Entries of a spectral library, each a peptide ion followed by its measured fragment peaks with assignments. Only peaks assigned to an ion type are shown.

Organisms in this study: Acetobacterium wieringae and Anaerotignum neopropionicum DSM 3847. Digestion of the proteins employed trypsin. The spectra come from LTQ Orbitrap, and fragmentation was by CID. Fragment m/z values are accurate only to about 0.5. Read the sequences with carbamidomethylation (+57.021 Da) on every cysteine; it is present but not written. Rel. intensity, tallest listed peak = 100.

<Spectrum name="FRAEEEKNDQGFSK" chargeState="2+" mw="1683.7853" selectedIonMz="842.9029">
<x>287.25 304.23 381.31 438.25 504.26 548.42 549.36 550.40 566.39 567.39 605.38 633.44 634.56 681.37 762.46 763.48 795.52 834.34 890.35 923.45 924.47 987.56 1004.63 1005.49 1034.52 1052.50 1053.39 1102.45 1119.54 1120.68 1181.44 1247.40 1248.55 1451.74</x>
<int>3 4 3 5 17 12 27 3 22 4 3 21 5 7 25 5 13 98 17 10 3 3 8 4 6 12 3 7 100 35 8 12 7 9</int>
<ion>"b2-NH3" "b2" "y3" "y4" "b4" "y5-H2O" "y5-NH3" "y5-NH3 isotope" "y5" "y5 isotope" "a5" "b5" "b5 isotope" "y6" "b6" "b6 isotope" "y7" "prec-H2O++" "b7" "y8" "y8 isotope" "b8-NH3" "b8" "b8 isotope" "y9-H2O" "y9" "y9 isotope" "b9-NH3" "b9" "b9 isotope" "y10" "b10" "b10 isotope" "b12"</ion>
</Spectrum>
How sure: firm, 99%

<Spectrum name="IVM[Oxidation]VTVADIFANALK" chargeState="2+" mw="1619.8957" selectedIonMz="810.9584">
<x>359.98 445.38 516.23 532.12 560.27 641.26 663.34 712.22 730.28 776.60 801.88 827.36 891.37 940.50 958.48 962.37 963.21 1061.49 1261.84 1290.76</x>
<int>21 17 10 12 17 54 55 17 26 10 16 15 52 18 27 100 24 23 32 24</int>
<ion>"b3" "y4" "y5" "a5" "b5" "b6-H2O" "y6" "b7-H2O" "b7" "y7" "prec-H2O++" "b8-H2O" "y8" "b9-H2O" "b9" "y9" "y9 isotope" "y10" "y12" "b12"</ion>
</Spectrum>
How sure: firm, 99%

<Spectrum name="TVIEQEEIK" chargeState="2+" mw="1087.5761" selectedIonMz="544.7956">
<x>173.00 200.96 314.14 444.68 646.28 775.28 888.35 942.36</x>
<int>12 16 2 16 8 23 100 4</int>
<ion>"a2" "b2" "b3" "y7++" "y5" "y6" "y7" "b8"</ion>
</Spectrum>
How sure: firm, 99%